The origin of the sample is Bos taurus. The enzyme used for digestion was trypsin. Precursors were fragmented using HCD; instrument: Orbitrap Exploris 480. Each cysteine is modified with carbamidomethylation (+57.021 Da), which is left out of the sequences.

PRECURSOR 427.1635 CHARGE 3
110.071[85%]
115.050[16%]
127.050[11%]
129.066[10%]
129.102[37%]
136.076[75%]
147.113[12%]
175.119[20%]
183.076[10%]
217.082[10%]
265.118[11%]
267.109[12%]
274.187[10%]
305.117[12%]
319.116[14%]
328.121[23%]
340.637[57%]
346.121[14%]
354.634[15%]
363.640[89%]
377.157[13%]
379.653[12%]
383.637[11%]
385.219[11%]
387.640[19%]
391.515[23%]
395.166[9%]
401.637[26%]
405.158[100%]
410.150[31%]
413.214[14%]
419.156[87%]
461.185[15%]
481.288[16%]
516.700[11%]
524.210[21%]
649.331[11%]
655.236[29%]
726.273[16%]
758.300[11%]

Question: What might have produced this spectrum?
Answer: GGDEYDNHCGR
Reliability: firm

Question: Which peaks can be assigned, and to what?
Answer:
- imm. H, 110.071
- b2, 115.050
- imm. Y, 136.076
- y1, 175.119
- y4++, 265.118
- y6++, 379.653
- y7++, 461.185
- y8-H2O++, 516.700
- y6, 758.300

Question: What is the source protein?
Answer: Cation-dependent mannose-6-phosphate receptor (M6PR, P11456), residues 126 to 136.

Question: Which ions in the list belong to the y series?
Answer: y1, y4, y6 and y7.

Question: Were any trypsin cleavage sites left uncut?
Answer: It has none.